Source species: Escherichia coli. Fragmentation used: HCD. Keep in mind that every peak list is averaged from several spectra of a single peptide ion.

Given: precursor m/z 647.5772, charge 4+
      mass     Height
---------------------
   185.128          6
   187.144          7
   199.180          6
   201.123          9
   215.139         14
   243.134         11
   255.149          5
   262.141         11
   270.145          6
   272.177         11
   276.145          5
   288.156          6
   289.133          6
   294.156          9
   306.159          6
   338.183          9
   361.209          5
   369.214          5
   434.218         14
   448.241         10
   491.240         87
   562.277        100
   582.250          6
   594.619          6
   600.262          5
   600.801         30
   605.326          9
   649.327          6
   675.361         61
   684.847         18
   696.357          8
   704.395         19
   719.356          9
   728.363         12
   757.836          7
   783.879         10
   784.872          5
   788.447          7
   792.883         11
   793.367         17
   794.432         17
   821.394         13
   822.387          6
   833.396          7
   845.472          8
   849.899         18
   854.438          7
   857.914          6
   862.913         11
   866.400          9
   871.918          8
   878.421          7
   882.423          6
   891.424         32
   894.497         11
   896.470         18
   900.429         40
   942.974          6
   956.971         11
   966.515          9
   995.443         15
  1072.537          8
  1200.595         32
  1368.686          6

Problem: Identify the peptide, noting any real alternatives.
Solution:
- GVHTGSRVFMQPASEGTGIIAGGAMR, probability 0.99

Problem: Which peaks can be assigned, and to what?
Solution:
  185.128 int. IA
  276.145 b3-H2O
  289.133 y2-NH3
  294.156 b3
  306.159 y2
  338.183 y7 2+
  434.218 y4
  491.240 y5
  562.277 y6
  600.801 b11 2+
  649.327 b12 2+
  675.361 y7
  684.847 b13 2+
  719.356 b14-H2O 2+
  728.363 b14 2+
  783.879 b15-H2O 2+
  788.447 y8
  792.883 b15 2+
  794.432 b8
  821.394 b16 2+
  845.472 y9
  862.913 b17-H2O 2+
  871.918 b17 2+
  891.424 b18-H2O 2+
  900.429 b18 2+
  956.971 b19 2+
  1072.537 b10
  1200.595 b11
  1368.686 b13

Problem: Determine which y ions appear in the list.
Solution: y2, y4, y5, y6, y7, y8 and y9.

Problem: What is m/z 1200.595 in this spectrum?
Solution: m/z: 1200.595 | Ion: b11 | Description: the first 11 residues (GVHTGSRVFMQ), charge 1+